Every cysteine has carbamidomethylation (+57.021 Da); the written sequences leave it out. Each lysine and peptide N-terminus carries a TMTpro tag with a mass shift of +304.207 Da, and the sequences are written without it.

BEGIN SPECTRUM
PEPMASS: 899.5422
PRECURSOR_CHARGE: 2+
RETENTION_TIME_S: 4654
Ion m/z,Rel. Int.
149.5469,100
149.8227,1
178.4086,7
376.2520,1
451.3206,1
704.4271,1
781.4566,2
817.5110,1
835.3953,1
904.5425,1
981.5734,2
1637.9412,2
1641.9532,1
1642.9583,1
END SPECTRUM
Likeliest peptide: AASGLLSIGLCK
Probability: 0.90
PTMs: only the fixed ones | Molecular formula: C67[13C]14H142N16[15N]4O22S | Theoretical neutral mass: 1797.0679 Da | Mass error: +1.1 ppm | Explained intensity: 8% | Backbone bonds with an ion: 6 of 11 | Protein: Medium-chain acyl-CoA ligase ACSF2, mitochondrial (ACSF2, Q96CM8) | Location: 112-123 | Organism: Homo sapiens | Observed mass: 1797.070 Da
Fragment ions: 781.4566 (y(4)) | 981.5734 (y(6)) | 704.4271 (b(5)) | 817.5110 (b(6)) | 904.5425 (b(7)) | 376.2520 (b(1)) | 451.3206 (y(1))

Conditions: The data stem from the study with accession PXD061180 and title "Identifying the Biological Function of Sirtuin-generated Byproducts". The sample under study is from Homo sapiens. Sample conditions: strain: HCT116; material: cell lysate; extract: soluble fraction after 48-58 °C heat gradient; multiplexed treatments: water control, O-acetyl-ADP-ribose, ADP-ribose, nicotinamide, NAD, AMP (1 mM each). Cleavage enzyme: trypsin. Run on Orbitrap Fusion Lumos, fragmented with HCD.